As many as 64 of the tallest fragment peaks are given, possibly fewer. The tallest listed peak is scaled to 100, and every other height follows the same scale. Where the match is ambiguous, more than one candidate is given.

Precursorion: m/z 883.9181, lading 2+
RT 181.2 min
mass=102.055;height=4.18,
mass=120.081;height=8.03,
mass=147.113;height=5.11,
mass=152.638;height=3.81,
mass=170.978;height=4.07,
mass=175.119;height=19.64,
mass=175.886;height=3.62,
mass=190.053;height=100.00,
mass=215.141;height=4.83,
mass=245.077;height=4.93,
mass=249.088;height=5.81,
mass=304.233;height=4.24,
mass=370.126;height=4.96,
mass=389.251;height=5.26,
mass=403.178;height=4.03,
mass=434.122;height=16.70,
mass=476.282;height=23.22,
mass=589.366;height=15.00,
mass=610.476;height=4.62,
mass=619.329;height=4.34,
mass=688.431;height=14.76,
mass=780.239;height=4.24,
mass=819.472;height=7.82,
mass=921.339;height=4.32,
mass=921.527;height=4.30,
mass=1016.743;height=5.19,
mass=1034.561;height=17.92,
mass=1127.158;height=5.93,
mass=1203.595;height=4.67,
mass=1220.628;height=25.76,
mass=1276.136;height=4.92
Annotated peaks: 175.119 is y1, 389.251 is y3, 476.282 is y4, 589.366 is y5, 688.431 is y6, 819.472 is y7, 1034.561 is y9, 1220.628 is y11, 190.053 is b1, 434.122 is b3, 1203.595 is y11-NH3, 370.126 is b3-CH4SO, 215.141 is int TL, 245.077 is int ED, 102.055 is E immonium
What it could be:
* (+42.01)-M(+15.99)EDLGENTMVLSTLR, very high
Error: -0.6 ppm
Intensity explained: 78%
Organism: Homo sapiens
Neutral mass: 1765.822 Da
Order not fixed by the main ion series: E2-D3, G5-E6, N7-T8, T13-L14

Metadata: Species sampled: Homo sapiens. Proteome profiling of primary human endothelial cells and fibroblasts stimulated with interleukin 1-beta, fractionated into secreted, cytoplasmic and nuclear proteins, to define cell type-specific inflammatory signatures. This dataset holds only the nuclear protein fraction of untreated (control) human umbilical vein endothelial cells. Recorded for this sample: strain: primary human umbilical vein endothelial cells (HUVEC); material: cells; extract: nuclear protein fraction; treatment: untreated control; method: Q Exactive, data-dependent label-free. Peptides were generated by digestion with trypsin. Fragmentation by HCD.